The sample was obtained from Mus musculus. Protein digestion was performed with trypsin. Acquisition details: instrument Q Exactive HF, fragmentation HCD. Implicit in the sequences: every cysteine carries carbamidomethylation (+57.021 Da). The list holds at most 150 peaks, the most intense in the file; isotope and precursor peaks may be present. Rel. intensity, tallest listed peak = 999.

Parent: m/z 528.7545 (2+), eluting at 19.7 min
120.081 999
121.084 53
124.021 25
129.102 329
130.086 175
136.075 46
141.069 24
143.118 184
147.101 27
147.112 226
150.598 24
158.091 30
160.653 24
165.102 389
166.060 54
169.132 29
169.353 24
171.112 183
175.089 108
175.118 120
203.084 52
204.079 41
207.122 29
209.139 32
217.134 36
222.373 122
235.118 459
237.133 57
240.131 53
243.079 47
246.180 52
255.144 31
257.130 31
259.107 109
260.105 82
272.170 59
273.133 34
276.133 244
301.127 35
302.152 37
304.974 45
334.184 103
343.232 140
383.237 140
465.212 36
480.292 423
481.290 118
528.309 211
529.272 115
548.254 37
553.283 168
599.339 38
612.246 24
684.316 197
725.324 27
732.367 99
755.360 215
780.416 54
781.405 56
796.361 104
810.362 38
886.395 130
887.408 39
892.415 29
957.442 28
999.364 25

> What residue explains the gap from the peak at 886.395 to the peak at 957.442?
The interval measures 71.047 and matches alanine (A), residue mass 71.037.

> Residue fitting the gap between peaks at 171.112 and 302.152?
The gap amounts to 131.040; the matching residue is methionine (M) at residue mass 131.040.

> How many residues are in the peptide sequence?
A total of 10 residues.

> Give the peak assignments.
175.12 = y1 | 272.17 = y2 | 553.28 = y5 | 684.32 = y6 | 755.36 = y7 | 886.40 = y8 | 957.44 = y9 | 171.11 = b2 | 302.15 = b3 | 158.09 = y1-NH3 | 255.14 = y2-NH3 | 143.12 = a2 | 260.11 = int. AMG

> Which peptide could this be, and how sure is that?
VAMAMGSHPR
Certainty: 99%
Likely also present: FQYHPHVK, 2+, precursor 528.27. Ions: 147.11 = y1 | 246.18 = y2 | 276.13 = b2 | 383.24 = y3 | 480.29 = y4 | 780.42 = y6 | 810.36 = b6